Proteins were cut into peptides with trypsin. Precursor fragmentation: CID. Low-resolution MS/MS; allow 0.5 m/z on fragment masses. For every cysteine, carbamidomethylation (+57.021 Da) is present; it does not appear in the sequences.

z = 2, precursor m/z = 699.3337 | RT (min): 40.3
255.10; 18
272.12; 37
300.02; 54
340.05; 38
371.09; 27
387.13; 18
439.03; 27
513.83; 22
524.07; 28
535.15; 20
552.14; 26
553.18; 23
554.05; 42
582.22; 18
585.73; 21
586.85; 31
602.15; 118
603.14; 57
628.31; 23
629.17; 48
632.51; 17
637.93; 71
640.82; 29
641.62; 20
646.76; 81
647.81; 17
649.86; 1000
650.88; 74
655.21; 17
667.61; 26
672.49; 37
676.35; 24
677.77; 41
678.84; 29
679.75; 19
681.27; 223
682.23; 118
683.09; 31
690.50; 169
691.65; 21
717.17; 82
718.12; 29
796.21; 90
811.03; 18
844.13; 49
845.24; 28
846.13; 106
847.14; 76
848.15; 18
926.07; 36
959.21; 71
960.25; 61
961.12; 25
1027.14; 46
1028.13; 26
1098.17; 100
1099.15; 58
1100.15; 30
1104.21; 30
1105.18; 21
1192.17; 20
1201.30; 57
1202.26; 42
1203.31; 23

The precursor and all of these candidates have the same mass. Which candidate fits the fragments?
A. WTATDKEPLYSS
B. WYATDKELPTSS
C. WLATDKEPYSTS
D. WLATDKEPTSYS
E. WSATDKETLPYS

Choice C (WLATDKEPYSTS). b and y ions with a match: 2 for A, 5 for B, 14 for C, 12 for D and 1 for E.

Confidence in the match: 0.99
What each peak is: 554.05 is y5 | 926.07 is y8 | 1027.14 is y9 | 1098.17 is y10 | 300.02 is b2 | 371.09 is b3 | 844.13 is b7 | 1104.21 is b9 | 646.76 is b11^2 | 439.03 is y4-18 | 845.24 is b7 13C | 1028.13 is y9 13C | 1099.15 is y10 13C | 1105.18 is b9 13C